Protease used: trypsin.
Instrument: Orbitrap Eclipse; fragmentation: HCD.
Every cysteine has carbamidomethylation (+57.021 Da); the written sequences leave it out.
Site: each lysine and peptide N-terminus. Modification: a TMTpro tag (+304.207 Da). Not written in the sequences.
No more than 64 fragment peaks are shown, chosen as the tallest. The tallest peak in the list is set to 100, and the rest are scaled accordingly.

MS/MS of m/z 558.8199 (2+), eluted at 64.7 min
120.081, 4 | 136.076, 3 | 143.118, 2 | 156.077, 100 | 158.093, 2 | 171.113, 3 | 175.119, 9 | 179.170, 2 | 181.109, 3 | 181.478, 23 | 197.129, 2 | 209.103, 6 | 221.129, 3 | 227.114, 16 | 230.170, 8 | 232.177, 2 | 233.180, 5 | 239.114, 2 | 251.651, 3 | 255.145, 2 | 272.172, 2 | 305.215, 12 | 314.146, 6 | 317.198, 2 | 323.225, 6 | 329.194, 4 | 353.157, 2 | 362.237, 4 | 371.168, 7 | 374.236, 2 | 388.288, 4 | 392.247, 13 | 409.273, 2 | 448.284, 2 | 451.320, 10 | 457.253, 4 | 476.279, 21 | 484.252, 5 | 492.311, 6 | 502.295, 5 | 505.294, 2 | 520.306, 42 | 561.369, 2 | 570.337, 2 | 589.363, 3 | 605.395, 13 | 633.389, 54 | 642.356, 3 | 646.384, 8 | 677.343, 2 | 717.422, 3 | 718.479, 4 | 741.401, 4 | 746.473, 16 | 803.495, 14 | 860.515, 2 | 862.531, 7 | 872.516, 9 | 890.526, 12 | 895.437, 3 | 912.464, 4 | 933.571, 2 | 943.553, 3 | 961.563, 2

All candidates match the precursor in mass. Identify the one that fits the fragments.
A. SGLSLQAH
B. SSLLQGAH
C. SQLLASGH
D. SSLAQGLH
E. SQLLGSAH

Final answer: E, SQLLGSAH. Matches (b and y ions) = 5 for A, 5 for B, 8 for C, 3 for D and 12 for E.

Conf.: very high
Marked peaks: 143.118: internal LG-CO, 156.077: y1, 171.113: internal LG, 209.103: y2-H2O, 227.114: y2, 305.215: whole tag, 314.146: y3, 353.157: y4-H2O, 371.168: y4, 392.247: b1, 484.252: y5, 492.311: a2, 502.295: b2-H2O, 520.306: b2, 605.395: a3, 633.389: b3, 718.479: a4, 746.473: b4, 803.495: b5, 862.531: a6, 872.516: b6-H2O, 890.526: b6, 933.571: a7, 943.553: b7-H2O, 961.563: b7